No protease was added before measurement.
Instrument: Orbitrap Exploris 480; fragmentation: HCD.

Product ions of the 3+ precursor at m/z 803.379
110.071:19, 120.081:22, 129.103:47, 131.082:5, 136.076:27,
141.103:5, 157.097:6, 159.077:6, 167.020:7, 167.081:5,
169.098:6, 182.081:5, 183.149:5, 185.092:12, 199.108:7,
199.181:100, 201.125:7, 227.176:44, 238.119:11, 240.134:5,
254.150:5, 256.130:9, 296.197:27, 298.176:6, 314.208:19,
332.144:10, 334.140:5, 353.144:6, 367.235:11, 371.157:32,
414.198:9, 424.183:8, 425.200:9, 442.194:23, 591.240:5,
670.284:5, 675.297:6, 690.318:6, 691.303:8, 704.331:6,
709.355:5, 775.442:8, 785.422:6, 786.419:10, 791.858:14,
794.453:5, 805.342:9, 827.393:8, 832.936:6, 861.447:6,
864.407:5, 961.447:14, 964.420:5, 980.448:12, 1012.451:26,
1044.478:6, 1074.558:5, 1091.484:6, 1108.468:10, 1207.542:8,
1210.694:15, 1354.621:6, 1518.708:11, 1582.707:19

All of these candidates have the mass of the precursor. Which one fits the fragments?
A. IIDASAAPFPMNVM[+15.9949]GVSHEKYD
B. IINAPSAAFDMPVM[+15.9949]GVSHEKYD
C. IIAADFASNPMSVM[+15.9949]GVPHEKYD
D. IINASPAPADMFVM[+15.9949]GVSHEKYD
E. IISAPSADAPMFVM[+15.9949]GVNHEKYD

IISAPSADAPMFVM[+15.9949]GVNHEKYD, labeled E. Match counts for b and y ions: 4 for A, 4 for B, 4 for C, 4 for D and 13 for E.

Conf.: 0.99
Fragment ions: 199.18 a2, 129.10 internal-GV-CO, 227.18 b2, 371.16 internal-PSAD, 296.20 b3-H2O, 136.08 imm(Y), 1012.45 y18++, 442.19 internal-PSADA, 120.08 imm(F), 314.21 b3, 110.07 imm(H), 1582.71 y13, 961.45 y8, 791.86 y13++, 185.09 internal-PS, 980.45 y18-CH4SO++, 367.24 b4-H2O, 238.12 internal-SAP-H2O, 1518.71 y13-CH4SO, 1108.47 y9, 805.34 y6, 256.13 internal-SAP, 425.20 y3, 1207.54 y10, 691.30 y5, 201.13 internal-IS, 157.10 internal-GV, 159.08 internal-SA, 1044.48 y9-CH4SO, 1354.62 y11, 169.10 internal-AP, 1091.48 y20++, 167.08 internal-PS-H2O, 131.08 internal-SA-CO, 141.10 internal-AP-CO